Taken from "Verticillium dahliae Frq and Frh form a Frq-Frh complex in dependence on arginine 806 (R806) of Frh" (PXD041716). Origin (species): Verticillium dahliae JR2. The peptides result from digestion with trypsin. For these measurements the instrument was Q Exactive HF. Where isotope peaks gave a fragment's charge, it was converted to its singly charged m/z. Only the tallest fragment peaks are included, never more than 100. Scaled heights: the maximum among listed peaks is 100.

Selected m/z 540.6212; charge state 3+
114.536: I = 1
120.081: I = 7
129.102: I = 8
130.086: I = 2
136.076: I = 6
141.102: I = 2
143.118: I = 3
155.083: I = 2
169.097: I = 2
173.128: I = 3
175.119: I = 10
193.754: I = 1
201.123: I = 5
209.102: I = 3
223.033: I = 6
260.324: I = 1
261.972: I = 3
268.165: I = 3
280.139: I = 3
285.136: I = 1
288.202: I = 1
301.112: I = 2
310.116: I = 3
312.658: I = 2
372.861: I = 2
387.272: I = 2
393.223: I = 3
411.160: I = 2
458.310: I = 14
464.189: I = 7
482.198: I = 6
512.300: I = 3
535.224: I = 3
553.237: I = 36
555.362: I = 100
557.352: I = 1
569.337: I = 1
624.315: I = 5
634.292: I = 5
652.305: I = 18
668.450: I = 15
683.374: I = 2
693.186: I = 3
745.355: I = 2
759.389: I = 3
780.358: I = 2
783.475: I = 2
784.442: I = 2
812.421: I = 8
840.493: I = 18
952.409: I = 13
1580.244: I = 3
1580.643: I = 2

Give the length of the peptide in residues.
Length: 16 residues.

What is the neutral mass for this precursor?
1618.842 Da, from (m/z − 1.00728) × 3.

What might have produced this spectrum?
DGHTAAVQGDLPAVLR 0.99

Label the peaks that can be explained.
141.102,int. PA-CO
169.097,int. PA
175.119,y1
268.165,int. PAV
288.202,y2
301.112,int. QGD
310.116,b3
387.272,y3
411.160,b4
458.310,y4
464.189,b5-H2O
482.198,b5
535.224,b6-H2O
553.237,b6
555.362,y5
634.292,b7-H2O
652.305,b7
668.450,y6
780.358,b8
783.475,y7
840.493,y8
952.409,b10

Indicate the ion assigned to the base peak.
Peak at m/z 555.362, assigned y5: the last 5 residues (PAVLR), charge 1+.

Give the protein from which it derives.
Carrier domain-containing protein (VDGE_09763, A0A444RPY1), residues 758 to 773 (not unique: other genes encoding it, 1).